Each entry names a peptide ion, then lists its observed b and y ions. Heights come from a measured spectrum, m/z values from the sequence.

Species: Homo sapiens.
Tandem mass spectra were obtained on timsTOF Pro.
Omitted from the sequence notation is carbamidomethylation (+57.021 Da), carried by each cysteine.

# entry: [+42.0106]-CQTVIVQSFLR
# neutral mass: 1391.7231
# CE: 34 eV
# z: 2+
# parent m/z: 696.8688
m/e | int | ion
---: | ---: | ---:
432.15 | 999 | b3
531.22 | 840 | b4
644.31 | 442 | b5
650.36 | 912 | y5
743.38 | 72 | b6
749.43 | 637 | y6
862.51 | 659 | y7
871.43 | 637 | b7
961.58 | 702 | y8
$$$$

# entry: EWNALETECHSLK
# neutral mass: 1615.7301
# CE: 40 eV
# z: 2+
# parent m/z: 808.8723
m/e | int | ion
---: | ---: | ---:
260.20 | 256 | y2
316.13 | 369 | b2
430.17 | 320 | b3
484.29 | 295 | y4
501.21 | 999 | b4
614.29 | 413 | b5
644.32 | 472 | y5
743.34 | 502 | b6
773.36 | 389 | y6
874.41 | 423 | y7
1003.45 | 217 | y8
1116.54 | 502 | y9
1187.57 | 226 | y10
1270.52 | 162 | b10
1301.62 | 59 | y11
$$$$

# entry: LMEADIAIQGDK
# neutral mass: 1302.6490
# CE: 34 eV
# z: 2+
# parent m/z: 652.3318
m/e | int | ion
---: | ---: | ---:
245.13 | 700 | b2
374.17 | 673 | b3
445.21 | 619 | b4
447.22 | 469 | y4
560.24 | 272 | b5
560.30 | 822 | y5
631.34 | 965 | y6
744.36 | 720 | b7
744.43 | 306 | y7
859.45 | 510 | y8
930.49 | 999 | y9
1059.53 | 897 | y10
1190.57 | 170 | y11
$$$$

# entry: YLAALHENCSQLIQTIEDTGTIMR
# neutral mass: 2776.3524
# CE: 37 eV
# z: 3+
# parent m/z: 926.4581
m/e | int | ion
---: | ---: | ---:
520.29 | 618 | y4
532.31 | 537 | b5
577.31 | 774 | y5
644.29 | 874 | b11++
678.36 | 618 | y6
700.84 | 999 | b12++
757.38 | 568 | b13++
793.39 | 612 | y7
871.93 | 437 | b15++
922.43 | 674 | y8
928.47 | 462 | b16++
1035.51 | 312 | y9
1072.49 | 137 | b9
1129.54 | 250 | b20++
1136.56 | 287 | y10
1159.52 | 443 | b10
1264.62 | 331 | y11
1287.58 | 319 | b11
1377.70 | 456 | y12
1400.66 | 356 | b12
1513.75 | 144 | b13
$$$$

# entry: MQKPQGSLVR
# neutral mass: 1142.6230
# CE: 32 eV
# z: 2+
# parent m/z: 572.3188
m/e | int | ion
---: | ---: | ---:
388.20 | 157 | b3
474.30 | 209 | y4
485.25 | 179 | b4
531.32 | 154 | y5
613.31 | 196 | b5
659.38 | 388 | y6
756.44 | 999 | y7
884.53 | 236 | y8
1012.59 | 87 | y9
$$$$

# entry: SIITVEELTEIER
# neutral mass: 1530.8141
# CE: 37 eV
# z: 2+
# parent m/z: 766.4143
m/e | int | ion
---: | ---: | ---:
201.12 | 850 | b2
304.16 | 907 | y2
415.26 | 623 | b4
514.32 | 623 | b5
546.29 | 999 | y4
647.34 | 779 | y5
760.42 | 262 | y6
772.41 | 305 | b7
889.46 | 581 | y7
1018.51 | 879 | y8
1117.57 | 751 | y9
1218.62 | 496 | y10
1331.71 | 326 | y11
$$$$